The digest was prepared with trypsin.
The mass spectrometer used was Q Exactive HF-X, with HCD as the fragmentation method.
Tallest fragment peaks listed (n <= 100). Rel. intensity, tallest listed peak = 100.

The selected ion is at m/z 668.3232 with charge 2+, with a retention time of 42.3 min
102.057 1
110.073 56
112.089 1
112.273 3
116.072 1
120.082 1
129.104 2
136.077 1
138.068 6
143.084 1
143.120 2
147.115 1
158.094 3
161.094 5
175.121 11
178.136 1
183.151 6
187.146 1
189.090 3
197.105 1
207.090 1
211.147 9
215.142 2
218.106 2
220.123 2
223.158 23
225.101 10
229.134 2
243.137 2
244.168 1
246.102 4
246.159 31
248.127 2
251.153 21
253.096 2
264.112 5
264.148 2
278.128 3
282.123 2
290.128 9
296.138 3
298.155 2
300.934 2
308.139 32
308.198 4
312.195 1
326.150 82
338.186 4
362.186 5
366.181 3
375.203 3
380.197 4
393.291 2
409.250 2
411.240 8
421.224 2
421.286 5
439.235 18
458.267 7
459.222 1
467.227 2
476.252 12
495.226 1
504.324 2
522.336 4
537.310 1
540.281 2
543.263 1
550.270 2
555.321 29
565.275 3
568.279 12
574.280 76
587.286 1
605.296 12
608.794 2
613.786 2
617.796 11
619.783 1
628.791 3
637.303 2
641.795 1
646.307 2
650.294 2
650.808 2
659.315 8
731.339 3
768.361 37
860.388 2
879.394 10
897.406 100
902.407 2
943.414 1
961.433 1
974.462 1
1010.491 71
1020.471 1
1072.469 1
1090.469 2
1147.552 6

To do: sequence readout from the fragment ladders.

Precursor m/z = 668.3232, charge = 2+, neutral mass = 1334.632 Da.

y ladder from the C-terminus, baseline water + proton = 19.018:
y1 175.121: +156.103 = R
y2 246.159: +71.038 = A
y3 375.203: +129.044 = E
y4 476.252: +101.049 = T
y5 605.296: +129.044 = E
y6 768.361: +163.065 = Y
y7 897.406: +129.045 = E
y8 1010.491: +113.085 = L/I
y9 1147.552: +137.061 = H
Step from the last y ion to MH+: 188.09 = possibly S + T (order not shown)

The b series goes from the N-terminus, and its starting value is a proton (1.007):
b2 189.090: +188.083 = possibly S + T (order not shown)
b3 326.150: +137.060 = H
b4 439.235: +113.085 = L/I
b5 568.279: +129.044 = E
b6 731.339: +163.060 = Y
b7 860.388: +129.049 = E
b8 961.433: +101.045 = T
Gap from the last b ion to MH+ - H2O: 356.20 = an open gap

What the steps support is {188.083}HLEYETEAR; they leave the rest open. L = Leu or Ile.

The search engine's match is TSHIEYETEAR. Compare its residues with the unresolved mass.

188.083: TS, 188.080 by calculation
The whole peptide comes to 1334.610 Da, against 1334.632 measured.

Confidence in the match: secure
Fragment assignments: imm E = 102.057, imm H = 110.073, imm R-NH3 = 112.089, imm Y = 136.077, y1-NH3 = 158.094, a2 = 161.094, y1 = 175.121, b2 = 189.090, internal-SH-CO = 197.105, internal-SH-H2O = 207.090, internal-IE-CO = 215.142, internal-HI-CO = 223.158, internal-SH = 225.101, y2-NH3 = 229.134, internal-IE = 243.137, y2 = 246.159, internal-HI = 251.153, a3 = 298.155, b3-H2O = 308.139, b3 = 326.150, internal-SHI = 338.186, internal-HIE-H2O = 362.186, y3 = 375.203, internal-HIE = 380.197, a4 = 411.240, b4-H2O = 421.224, b4 = 439.235, y4-NH3 = 459.222, internal-SHIE = 467.227, y4 = 476.252, a5 = 540.281, internal-HIEY = 543.263, b5-H2O = 550.270, y9-H2O++ = 565.275, b5 = 568.279, y9++ = 574.280, y5-H2O = 587.286, y5 = 605.296, y10-H2O++ = 608.794, y10++ = 617.796, parent-H2O++ = 659.315, b6 = 731.339, y6 = 768.361, b7 = 860.388, y7-H2O = 879.394, y7 = 897.406, b8 = 961.433, y8 = 1010.491, b9-H2O = 1072.469, y9 = 1147.552